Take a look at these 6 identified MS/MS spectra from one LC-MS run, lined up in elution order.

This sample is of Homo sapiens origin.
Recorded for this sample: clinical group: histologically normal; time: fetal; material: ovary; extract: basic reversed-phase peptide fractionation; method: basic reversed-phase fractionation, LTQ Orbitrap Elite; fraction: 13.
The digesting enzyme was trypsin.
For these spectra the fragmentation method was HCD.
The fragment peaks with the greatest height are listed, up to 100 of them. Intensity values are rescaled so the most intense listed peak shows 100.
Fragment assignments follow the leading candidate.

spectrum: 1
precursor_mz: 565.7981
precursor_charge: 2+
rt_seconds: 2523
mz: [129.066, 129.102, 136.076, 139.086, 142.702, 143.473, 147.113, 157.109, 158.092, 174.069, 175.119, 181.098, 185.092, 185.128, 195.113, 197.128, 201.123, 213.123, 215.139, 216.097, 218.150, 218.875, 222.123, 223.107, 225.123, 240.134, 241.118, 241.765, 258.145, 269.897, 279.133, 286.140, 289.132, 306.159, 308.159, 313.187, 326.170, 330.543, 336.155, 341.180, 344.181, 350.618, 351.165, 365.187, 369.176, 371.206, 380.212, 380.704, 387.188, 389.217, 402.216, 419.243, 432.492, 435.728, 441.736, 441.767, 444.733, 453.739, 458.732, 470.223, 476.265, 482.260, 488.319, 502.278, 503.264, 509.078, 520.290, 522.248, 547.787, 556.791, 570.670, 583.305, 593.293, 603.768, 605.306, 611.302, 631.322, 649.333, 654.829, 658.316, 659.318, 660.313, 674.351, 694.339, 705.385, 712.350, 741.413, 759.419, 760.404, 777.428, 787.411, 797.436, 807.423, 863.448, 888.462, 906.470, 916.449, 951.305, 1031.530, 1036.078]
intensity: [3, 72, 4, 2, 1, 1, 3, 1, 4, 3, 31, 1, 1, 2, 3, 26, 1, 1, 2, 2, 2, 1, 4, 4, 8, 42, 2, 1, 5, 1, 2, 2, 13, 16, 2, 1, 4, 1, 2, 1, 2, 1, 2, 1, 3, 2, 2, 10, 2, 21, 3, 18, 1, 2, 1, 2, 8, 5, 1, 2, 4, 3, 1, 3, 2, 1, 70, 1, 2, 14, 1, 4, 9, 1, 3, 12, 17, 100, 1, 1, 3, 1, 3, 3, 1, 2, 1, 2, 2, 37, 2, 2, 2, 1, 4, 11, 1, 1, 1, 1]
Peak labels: 157.109 y1-H2O, 158.092 y1-NH3, 175.119 y1, 197.128 a2, 215.139 internal TL, 225.123 b2, 240.134 internal EK-H2O, 258.145 internal EK, 289.132 y2-NH3, 306.159 y2, 326.170 a3, 336.155 b3-H2O, 344.181 internal ETL, 369.176 internal EKE-H2O, 380.212 y6-H2O^2+, 380.704 y6-NH3^2+, 387.188 internal EKE, 389.217 y6^2+, 402.216 y3-NH3, 419.243 y3, 444.733 y7-H2O^2+, 453.739 y7^2+, 470.223 b8-NH3^2+, 482.260 b4, 502.278 y4-H2O, 503.264 y4-NH3, 520.290 y4, 556.791 precursor-H2O^2+, 583.305 a5, 593.293 b5-H2O, 611.302 b5, 631.322 y5-H2O, 649.333 y5, 694.339 b6-H2O, 712.350 b6, 759.419 y6-H2O, 760.404 y6-NH3, 777.428 y6, 807.423 b7-H2O, 888.462 y7-H2O, 906.470 y7
Ranking:
* [Gln->pyro-Glu]-QLEKETLMR (99%)

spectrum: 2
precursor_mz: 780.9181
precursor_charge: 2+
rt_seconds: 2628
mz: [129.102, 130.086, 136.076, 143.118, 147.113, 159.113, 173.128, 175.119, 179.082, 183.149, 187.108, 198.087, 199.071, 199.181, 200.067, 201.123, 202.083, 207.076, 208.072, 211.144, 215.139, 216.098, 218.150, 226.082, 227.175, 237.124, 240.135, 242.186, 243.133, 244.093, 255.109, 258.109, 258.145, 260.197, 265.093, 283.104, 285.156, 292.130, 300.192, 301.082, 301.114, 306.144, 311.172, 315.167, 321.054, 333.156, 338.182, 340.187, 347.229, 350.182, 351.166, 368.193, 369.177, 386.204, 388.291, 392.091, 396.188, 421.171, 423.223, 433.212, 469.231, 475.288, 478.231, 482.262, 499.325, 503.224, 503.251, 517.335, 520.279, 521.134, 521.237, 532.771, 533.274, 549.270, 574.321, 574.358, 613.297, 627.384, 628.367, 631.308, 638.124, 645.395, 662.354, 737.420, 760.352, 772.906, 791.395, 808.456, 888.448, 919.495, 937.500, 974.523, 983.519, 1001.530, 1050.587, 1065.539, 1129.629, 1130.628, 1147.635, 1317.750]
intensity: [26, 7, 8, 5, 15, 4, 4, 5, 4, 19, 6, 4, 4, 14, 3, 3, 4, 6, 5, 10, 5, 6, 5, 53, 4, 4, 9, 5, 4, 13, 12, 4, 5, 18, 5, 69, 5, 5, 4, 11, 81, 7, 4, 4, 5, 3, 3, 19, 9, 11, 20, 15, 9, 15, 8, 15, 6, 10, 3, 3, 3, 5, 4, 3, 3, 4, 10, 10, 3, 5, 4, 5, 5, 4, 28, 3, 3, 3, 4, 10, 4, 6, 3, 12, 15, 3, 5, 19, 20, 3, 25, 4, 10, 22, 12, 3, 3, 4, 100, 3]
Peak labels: 129.102 y1-H2O, 130.086 y1-NH3, 136.076 imm(Y), 147.113 y1, 183.149 internal LP-CO, 211.144 internal LP, 215.139 internal LE-CO, 216.098 a2, 226.082 b2-H2O, 240.135 internal EK-H2O, 242.186 y2-H2O, 243.133 internal LE, 244.093 b2, 258.109 internal QE, 258.145 internal EK, 260.197 y2, 283.104 b3-H2O, 285.156 internal NGL, 292.130 internal YQ, 301.114 b3, 340.187 internal PLE, 368.193 internal QEK-H2O, 386.204 internal QEK, 388.291 y3, 396.188 b4-H2O, 421.171 internal EYQ, 499.325 y4-H2O, 503.251 internal PLEY, 517.335 y4, 549.270 internal YQEK, 574.321 y9^2+, 627.384 y5-H2O, 628.367 y5-NH3, 631.308 internal PLEYQ, 645.395 y5, 760.352 internal PLEYQE, 808.456 y6, 919.495 y7-H2O, 937.500 y7, 1050.587 y8, 1129.629 y9-H2O, 1130.628 y9-H2O M+1, 1147.635 y9, 1317.750 y11
Ranking:
* ENGLPLEYQEKLK (99%)

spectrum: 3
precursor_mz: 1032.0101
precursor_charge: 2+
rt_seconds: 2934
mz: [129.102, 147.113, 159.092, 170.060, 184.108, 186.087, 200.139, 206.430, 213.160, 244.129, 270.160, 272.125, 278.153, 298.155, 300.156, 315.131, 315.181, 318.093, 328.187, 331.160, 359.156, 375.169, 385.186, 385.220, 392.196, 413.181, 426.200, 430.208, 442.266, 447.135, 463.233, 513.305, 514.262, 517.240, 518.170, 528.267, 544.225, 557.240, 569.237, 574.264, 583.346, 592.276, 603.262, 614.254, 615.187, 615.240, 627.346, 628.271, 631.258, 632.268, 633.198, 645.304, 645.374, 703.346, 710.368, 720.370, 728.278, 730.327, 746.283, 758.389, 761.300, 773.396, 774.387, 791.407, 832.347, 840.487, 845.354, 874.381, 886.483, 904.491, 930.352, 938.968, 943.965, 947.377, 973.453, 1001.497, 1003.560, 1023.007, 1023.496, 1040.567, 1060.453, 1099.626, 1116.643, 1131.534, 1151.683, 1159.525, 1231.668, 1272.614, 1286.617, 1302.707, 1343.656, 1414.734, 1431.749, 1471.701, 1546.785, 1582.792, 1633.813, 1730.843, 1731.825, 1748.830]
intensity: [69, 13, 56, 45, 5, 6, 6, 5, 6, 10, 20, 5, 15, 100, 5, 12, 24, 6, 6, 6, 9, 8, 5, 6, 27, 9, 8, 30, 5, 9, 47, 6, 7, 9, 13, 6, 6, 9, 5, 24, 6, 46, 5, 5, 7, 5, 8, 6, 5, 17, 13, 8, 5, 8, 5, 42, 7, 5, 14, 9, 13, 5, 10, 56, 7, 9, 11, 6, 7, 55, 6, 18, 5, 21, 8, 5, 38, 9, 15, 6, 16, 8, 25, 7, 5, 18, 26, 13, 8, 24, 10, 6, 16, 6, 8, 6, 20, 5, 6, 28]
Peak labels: 129.102 y1-H2O, 147.113 y1, 159.092 imm(W), 186.087 internal AN, 200.139 internal AK, 213.160 internal LV, 244.129 internal KD, 278.153 y2, 298.155 b2-NH3, 300.156 internal ADL, 315.131 internal EAN, 315.181 b2, 318.093 internal DSD, 328.187 internal DLV, 331.160 internal KDS, 375.169 y3-NH3, 392.196 y3, 413.181 b3-NH3, 430.208 b3, 442.266 internal LAKE, 447.135 internal DSDE, 463.233 y4, 517.240 b4, 574.264 y5-H2O, 592.276 y5, 614.254 b5-H2O, 615.240 b5-NH3, 632.268 b5, 703.346 y6-NH3, 720.370 y6, 773.396 y7-H2O, 774.387 y7-NH3, 791.407 y7, 832.347 b7, 886.483 y8-H2O, 904.491 y8, 930.352 b8-NH3, 938.968 y17^2+, 947.377 b8, 1003.560 y9, 1023.007 precursor-H2O^2+, 1023.496 precursor-NH3^2+, 1060.453 b9, 1099.626 y10-NH3, 1116.643 y10, 1131.534 a10, 1159.525 b10, 1231.668 y11, 1272.614 b11, 1302.707 y12, 1343.656 b12, 1414.734 y13-NH3, 1431.749 y13, 1546.785 y14, 1633.813 y15, 1748.830 y16
Ranking:
* WKDSDEADLVLAKEANMK (99%)

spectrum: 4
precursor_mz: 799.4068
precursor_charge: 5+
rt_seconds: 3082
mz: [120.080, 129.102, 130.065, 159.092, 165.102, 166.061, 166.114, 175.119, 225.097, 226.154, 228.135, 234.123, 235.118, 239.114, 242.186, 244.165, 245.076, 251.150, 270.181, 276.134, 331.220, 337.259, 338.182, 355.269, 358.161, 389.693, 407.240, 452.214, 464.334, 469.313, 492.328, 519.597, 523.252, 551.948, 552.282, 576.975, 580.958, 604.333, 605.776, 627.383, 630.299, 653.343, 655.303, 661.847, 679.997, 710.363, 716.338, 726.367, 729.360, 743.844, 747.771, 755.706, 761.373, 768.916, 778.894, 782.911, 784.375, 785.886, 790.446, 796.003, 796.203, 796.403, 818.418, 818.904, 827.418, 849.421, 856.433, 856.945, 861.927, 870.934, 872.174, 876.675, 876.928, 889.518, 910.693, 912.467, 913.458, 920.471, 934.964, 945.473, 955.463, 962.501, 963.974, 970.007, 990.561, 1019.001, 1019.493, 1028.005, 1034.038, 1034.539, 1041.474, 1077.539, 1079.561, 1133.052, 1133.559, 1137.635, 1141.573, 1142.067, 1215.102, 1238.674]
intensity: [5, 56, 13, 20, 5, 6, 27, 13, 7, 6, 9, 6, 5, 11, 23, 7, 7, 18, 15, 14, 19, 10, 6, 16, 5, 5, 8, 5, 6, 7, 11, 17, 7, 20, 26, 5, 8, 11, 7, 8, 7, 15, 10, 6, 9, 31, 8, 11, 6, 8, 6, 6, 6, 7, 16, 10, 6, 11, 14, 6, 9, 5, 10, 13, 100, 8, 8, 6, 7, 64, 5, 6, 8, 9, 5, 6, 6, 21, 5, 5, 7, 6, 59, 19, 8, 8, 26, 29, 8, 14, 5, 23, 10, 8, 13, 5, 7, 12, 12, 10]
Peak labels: 120.080 imm(F), 159.092 imm(W), 166.114 y2^2+, 175.119 y1, 225.097 internal HS, 228.135 internal QV, 235.118 internal PH, 242.186 b2, 245.076 internal DE, 251.150 internal LH, 276.134 internal FQ, 331.220 y2, 337.259 b3-H2O, 338.182 internal LHS, 355.269 b3, 358.161 internal DEI, 389.693 y7^2+, 464.334 a4, 492.328 b4, 519.597 y14^3+, 551.948 y15^3+, 552.282 y15^3+ M+1, 580.958 y16^3+, 604.333 b10^2+, 653.343 y12^2+, 661.847 b11^2+, 710.363 y13^2+, 726.367 b12^2+, 761.373 y20^3+, 778.894 y14^2+, 782.911 b13^2+, 796.003 precursor-NH3^5+, 796.203 precursor-NH3^5+ M+1, 796.403 precursor-NH3^5+ M+2, 818.418 y15-H2O^2+, 818.904 y15-NH3^2+, 827.418 y15^2+, 849.421 y8, 861.927 y16-H2O^2+, 870.934 y16^2+, 920.471 b15^2+, 945.473 y9-NH3, 955.463 y17-NH3^2+, 962.501 y9, 963.974 y17^2+, 970.007 b16^2+, 1019.001 y18-H2O^2+, 1019.493 y18-NH3^2+, 1028.005 y18^2+, 1034.038 b17^2+, 1034.539 b17^2+ M+1, 1077.539 y19^2+, 1079.561 b9, 1133.052 y20-NH3^2+, 1133.559 y20-NH3^2+ M+1, 1141.573 y20^2+, 1142.067 y20^2+ M+1, 1215.102 y21^2+
Ranking:
* LKLHSFESHKDEIFQVQWSPHNETILASSGTDRR (98%)

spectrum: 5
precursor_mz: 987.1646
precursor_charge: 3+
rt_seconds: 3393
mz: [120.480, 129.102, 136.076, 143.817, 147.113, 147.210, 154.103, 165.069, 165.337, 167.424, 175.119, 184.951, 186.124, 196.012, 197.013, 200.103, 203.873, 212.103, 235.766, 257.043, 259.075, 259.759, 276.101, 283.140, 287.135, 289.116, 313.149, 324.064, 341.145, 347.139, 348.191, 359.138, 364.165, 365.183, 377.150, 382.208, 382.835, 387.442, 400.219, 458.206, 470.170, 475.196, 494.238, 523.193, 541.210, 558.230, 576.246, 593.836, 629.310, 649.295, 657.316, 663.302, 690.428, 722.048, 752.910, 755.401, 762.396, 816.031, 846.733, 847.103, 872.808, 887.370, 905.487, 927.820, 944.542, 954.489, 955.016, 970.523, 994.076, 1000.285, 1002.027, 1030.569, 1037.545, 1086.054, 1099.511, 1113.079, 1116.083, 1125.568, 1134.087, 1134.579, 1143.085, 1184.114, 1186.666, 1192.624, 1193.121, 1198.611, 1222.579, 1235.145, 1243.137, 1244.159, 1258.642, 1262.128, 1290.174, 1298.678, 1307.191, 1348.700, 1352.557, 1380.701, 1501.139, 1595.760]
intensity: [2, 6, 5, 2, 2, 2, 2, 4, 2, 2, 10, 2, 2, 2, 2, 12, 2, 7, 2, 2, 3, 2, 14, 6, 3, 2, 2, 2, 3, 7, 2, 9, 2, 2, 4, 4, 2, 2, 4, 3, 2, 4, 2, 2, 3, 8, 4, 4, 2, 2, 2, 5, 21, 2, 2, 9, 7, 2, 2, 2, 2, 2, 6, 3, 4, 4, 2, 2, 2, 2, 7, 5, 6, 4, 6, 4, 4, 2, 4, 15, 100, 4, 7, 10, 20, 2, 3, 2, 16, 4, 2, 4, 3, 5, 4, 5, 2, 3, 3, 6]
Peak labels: 175.119 y1, 200.103 b2, 212.103 internal PN, 276.101 internal QM[Oxidation], 283.140 b3-CH4SO, 341.145 internal PQD, 347.139 b3, 359.138 internal M[Oxidation]QT-H2O, 377.150 internal M[Oxidation]QT, 382.208 internal VPNA, 475.196 b4, 558.230 b5-H2O, 576.246 b5, 593.836 y10^2+, 663.302 internal PNAGHW, 690.428 y6, 755.401 y13^2+, 1002.027 y17^2+, 1030.569 y9, 1037.545 y18^2+, 1086.054 y19-NH3^2+, 1134.087 y20-H2O^2+, 1134.579 y20-NH3^2+, 1143.085 y20^2+, 1184.114 y21-NH3^2+, 1186.666 y10, 1192.624 y21^2+, 1193.121 y21^2+ M+1, 1243.137 y22^2+, 1298.678 y23-NH3^2+, 1307.191 y23^2+, 1348.700 y24-CH4SO^2+, 1380.701 y24^2+
Ranking:
* AQM[Oxidation]QTVPNAGHWIHADRPQDFIAAIR (90%)

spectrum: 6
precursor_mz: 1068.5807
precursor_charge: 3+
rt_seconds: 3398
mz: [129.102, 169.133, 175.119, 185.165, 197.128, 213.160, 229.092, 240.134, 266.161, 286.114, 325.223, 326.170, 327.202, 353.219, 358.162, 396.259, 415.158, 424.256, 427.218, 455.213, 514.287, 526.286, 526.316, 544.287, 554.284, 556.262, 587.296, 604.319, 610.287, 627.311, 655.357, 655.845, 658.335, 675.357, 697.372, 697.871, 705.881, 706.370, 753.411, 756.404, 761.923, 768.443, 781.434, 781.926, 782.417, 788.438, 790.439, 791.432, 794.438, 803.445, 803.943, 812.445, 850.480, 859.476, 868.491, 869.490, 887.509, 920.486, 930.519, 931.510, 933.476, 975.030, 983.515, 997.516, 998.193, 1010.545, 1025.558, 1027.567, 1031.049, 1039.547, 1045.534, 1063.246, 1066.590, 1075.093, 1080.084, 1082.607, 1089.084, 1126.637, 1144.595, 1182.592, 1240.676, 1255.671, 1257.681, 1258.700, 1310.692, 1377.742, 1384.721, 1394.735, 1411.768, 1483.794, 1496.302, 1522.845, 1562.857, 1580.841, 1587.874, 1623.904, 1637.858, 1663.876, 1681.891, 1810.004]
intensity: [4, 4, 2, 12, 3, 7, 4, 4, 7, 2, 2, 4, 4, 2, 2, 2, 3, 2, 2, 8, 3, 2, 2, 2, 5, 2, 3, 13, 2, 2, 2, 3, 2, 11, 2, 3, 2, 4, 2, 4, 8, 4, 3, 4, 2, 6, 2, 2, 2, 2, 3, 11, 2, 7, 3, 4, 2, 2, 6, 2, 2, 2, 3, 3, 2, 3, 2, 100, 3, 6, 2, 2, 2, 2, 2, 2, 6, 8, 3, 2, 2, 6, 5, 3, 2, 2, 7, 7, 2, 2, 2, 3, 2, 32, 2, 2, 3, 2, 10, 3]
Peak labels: 169.133 internal PV-CO, 175.119 y1, 185.165 a2, 197.128 internal PV, 213.160 b2, 229.092 internal NN, 240.134 internal PAA, 266.161 internal HK, 286.114 internal NNG, 326.170 internal PVE, 327.202 b3, 353.219 internal PAAI, 358.162 internal VEE, 415.158 internal NNGE, 424.256 internal PAAIA, 427.218 internal TPVE, 455.213 internal PVEE, 514.287 y10^2+, 526.316 internal FLHK, 554.284 internal PVEEV, 587.296 y5-NH3, 604.319 y5, 610.287 b6-NH3, 627.311 b6, 658.335 y6-NH3, 675.357 y6, 697.871 b12^2+, 753.411 b13-NH3^2+, 761.923 b13^2+, 781.926 y15-H2O^2+, 782.417 y15-NH3^2+, 788.438 y7, 803.445 b14-H2O^2+, 803.943 b14-NH3^2+, 812.445 b14^2+, 850.480 b8-H2O, 859.476 y8, 868.491 b8, 930.519 y9, 975.030 b17^2+, 1010.545 y10-NH3, 1027.567 y10, 1039.547 b18^2+, 1080.084 b19-H2O^2+, 1089.084 b19^2+, 1126.637 y11, 1144.595 b10, 1255.671 y12, 1257.681 b11, 1384.721 y13, 1394.735 b12, 1483.794 y14, 1496.302 y27^2+, 1522.845 b13, 1580.841 y15, 1623.904 b14, 1663.876 y16-H2O, 1681.891 y16, 1810.004 y17
Ranking:
* LVNNGEKLEFLHKTPVEEVPAAIAPFQGR (99%)